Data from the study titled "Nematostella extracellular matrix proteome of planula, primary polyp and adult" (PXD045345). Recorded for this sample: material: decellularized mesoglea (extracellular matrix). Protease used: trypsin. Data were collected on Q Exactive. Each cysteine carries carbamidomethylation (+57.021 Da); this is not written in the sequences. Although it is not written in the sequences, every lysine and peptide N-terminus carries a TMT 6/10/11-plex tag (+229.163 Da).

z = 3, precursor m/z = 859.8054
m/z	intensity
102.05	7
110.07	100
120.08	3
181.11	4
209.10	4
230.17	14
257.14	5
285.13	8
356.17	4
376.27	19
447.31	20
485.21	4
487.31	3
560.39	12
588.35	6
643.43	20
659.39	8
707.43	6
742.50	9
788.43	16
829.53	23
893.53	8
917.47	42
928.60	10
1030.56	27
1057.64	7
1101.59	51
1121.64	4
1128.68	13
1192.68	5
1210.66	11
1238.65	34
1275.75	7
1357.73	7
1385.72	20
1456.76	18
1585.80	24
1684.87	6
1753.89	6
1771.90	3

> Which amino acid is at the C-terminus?
Lysine, written K.

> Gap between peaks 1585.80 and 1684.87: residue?
The gap amounts to 99.07; the matching residue is valine (V) at residue mass 99.07.

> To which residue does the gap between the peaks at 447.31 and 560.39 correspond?
The spacing of 113.08 matches leucine or isoleucine (L/I), whose residue mass is 113.08.

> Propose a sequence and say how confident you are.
{"GSLTAEELAHFAEVSVM[Oxidation]LAK": 0.99}

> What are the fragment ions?
- 110.07: imm H
- 1101.59: b9
- 917.47: b7
- 1238.65: b10
- 1030.56: b8
- 1585.80: b13
- 829.53: y6-CH4SO
- 643.43: y4-CH4SO
- 1385.72: b11
- 447.31: y2
- 376.27: y1
- 1456.76: b12
- 788.43: b6
- 230.17: intact tag
- 1128.68: y9-CH4SO
- 560.39: y3
- 1210.66: a10
- 928.60: y7-CH4SO
- 742.50: y5-CH4SO
- 893.53: y6
- 659.39: b5
- 285.13: int. HF
- 1057.64: y8-CH4SO
- 1275.75: y10-CH4SO
- 1357.73: a11
- 102.05: imm E
- 707.43: y4
- 1753.89: b15-H2O
- 1684.87: b14
- 588.35: b4
- 1192.68: y9
- 257.14: int. HF-CO
- 356.17: int. AHF
- 485.21: int. HFAE
- 181.11: int. AH-CO
- 209.10: int. AH
- 1121.64: y8
- 1771.90: b15
- 487.31: b3
- 120.08: imm F

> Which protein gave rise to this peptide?
Vacuolar protein-sorting-associated protein 36 (NEMVEDRAFT_v1g87710, A7RNF5), residues 341 to 360.

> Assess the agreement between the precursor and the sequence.
Calculated m/z 859.8048 implies an error of +0.7 ppm.